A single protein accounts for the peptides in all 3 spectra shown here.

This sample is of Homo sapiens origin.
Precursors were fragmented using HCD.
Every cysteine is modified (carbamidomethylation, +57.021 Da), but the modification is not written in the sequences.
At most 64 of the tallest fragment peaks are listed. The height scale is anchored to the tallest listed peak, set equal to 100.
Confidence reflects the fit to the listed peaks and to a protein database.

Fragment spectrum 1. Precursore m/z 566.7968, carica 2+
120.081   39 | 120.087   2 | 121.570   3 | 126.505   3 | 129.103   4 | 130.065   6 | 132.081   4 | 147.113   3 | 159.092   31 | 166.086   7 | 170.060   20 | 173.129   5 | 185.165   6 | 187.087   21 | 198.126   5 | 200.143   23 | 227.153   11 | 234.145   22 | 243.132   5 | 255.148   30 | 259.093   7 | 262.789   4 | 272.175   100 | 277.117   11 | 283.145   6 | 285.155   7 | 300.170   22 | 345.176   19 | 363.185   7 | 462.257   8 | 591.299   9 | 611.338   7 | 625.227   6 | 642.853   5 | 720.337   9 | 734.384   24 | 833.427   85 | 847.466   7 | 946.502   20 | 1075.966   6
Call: WILEEVESK
Confidence in the match: secure, 99%
What each peak is: y1 = 147.113; y2 = 234.145; y3 = 363.185; y4 = 462.257; y5 = 591.299; y6 = 720.337; y7 = 833.427; y8 = 946.502; b2 = 300.170; y1-H2O = 129.103; y3-H2O = 345.176; a2 = 272.175; internal-LE = 243.132; internal-EE = 259.093; imm(W) = 159.092

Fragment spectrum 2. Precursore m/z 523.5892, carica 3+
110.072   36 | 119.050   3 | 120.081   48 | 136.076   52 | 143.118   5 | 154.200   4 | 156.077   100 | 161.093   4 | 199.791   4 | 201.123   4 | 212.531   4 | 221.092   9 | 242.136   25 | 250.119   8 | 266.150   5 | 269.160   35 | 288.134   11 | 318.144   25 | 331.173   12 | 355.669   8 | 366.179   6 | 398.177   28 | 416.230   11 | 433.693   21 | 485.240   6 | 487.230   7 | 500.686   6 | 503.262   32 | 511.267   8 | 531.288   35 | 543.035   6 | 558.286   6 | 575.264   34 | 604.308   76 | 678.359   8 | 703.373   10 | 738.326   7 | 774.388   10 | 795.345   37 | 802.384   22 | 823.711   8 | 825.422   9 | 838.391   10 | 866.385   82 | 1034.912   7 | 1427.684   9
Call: SSRPM[Oxidation]YGAVTSFLH
Confidence in the match: secure, 99%
What each peak is: y1 = 156.077; y2 = 269.160; y3 = 416.230; y4 = 503.262; y5 = 604.308; y6 = 703.373; b3 = 331.173; b5 = 575.264; b5++ = 288.134; b6 = 738.326; b7 = 795.345; b7++ = 398.177; b8 = 866.385; b8++ = 433.693; b5-CH4SO = 511.267; b8-CH4SO = 802.384; a8 = 838.391; internal-VT = 201.123; internal-YG = 221.092; imm(H) = 110.072; imm(F) = 120.081; imm(Y) = 136.076

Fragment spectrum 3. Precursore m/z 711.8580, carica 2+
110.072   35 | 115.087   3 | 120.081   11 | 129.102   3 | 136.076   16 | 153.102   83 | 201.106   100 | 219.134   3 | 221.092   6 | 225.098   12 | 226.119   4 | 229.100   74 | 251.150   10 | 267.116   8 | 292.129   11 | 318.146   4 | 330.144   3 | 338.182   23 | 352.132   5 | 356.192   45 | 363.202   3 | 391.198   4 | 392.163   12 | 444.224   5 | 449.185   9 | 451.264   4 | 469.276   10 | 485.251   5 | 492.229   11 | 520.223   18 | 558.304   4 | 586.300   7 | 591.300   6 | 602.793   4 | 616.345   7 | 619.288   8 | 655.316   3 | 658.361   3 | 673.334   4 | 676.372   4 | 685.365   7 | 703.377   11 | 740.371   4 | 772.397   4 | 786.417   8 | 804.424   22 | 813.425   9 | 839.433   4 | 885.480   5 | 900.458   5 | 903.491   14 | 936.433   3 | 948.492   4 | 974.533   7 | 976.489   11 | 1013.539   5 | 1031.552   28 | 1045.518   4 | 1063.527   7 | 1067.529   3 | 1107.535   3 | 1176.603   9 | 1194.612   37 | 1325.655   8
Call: PMYGAVTSFLHSL
Confidence in the match: secure, 99%
What each peak is: y2 = 219.134; y3 = 356.192; y4 = 469.276; y5 = 616.345; y6 = 703.377; y7 = 804.424; y8 = 903.491; y9 = 974.533; y10 = 1031.552; y11 = 1194.612; y12 = 1325.655; b2 = 229.100; b3 = 392.163; b4 = 449.185; b5 = 520.223; b6 = 619.288; b10 = 1067.529; b11++ = 602.793; y3-H2O = 338.182; y4-H2O = 451.264; y6-H2O = 685.365; y7-H2O = 786.417; y8-H2O = 885.480; y10-H2O = 1013.539; y11-H2O = 1176.603; b9-H2O = 936.433; a2 = 201.106; a5 = 492.229; internal-YG = 221.092; internal-HS = 225.098; internal-LH = 251.150; internal-YGA = 292.129; internal-MYG = 352.132; internal-YGAV = 391.198; internal-SFLH = 485.251; imm(H) = 110.072; imm(F) = 120.081; imm(Y) = 136.076

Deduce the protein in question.
F-box only protein 4 (FBXO4, Q9UKT5).

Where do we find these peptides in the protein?
SSRPMYGAVTSFLH (156-169), PMYGAVTSFLHSL (159-171), WILEEVESK (376-384).

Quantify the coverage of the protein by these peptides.
6%, that is 25 of 387 residues.